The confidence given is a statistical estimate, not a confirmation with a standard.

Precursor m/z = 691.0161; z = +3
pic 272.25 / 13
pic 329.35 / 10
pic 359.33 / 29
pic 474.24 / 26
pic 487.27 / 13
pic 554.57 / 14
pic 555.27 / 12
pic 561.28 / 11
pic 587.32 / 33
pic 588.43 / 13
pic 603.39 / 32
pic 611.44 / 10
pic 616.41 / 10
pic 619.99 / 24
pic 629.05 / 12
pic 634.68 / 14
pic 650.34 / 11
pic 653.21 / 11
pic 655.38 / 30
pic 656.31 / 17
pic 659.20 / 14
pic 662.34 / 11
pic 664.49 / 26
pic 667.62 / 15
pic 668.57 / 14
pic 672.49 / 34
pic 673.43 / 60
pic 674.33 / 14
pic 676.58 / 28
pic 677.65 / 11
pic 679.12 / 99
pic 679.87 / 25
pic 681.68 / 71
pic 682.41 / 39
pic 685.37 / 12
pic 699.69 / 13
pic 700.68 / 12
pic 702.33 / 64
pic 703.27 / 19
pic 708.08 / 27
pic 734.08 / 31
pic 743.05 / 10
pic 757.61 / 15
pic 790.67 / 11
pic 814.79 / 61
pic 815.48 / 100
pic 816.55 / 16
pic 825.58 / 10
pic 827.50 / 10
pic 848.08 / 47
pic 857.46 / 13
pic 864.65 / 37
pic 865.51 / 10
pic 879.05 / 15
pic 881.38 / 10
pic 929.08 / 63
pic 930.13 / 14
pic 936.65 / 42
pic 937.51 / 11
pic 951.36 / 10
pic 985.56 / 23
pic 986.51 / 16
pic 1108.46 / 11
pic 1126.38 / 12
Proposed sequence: QADETKPQSTGLLDLDSPR
Confidence in the match: confident
Chemical formula: C86H143N25O34
Mass error: +1.7 ppm
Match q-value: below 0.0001
Observed mass: 2070.026 Da
Fragment matches:
815.48,y7
702.33,y6
814.79,y15 2+
673.43,b6
848.08,b16-H2O 2+
936.65,y17 2+
587.32,y5
734.08,b14-H2O 2+
655.38,b6-H2O
359.33,y3
676.58,b13-H2O 2+
474.24,y4
619.99,b12-H2O 2+
985.56,y9 or b9
703.27,y6 M+1
816.55,y7 M+1
879.05,y16 2+
674.33,b6 M+1
272.25,y2
588.43,y5 M+1
629.05,b12 2+
743.05,b14 2+

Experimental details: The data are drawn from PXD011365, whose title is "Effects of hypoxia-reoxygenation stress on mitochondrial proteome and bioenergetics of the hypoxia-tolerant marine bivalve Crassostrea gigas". The sample was sourced from Magallana gigas. Sample conditions: material: gill mitochondria; extract: phosphoprotein-enriched mitochondrial proteins. Proteolysis was carried out with trypsin. Fragment masses are of low resolution, good to about 0.5 m/z.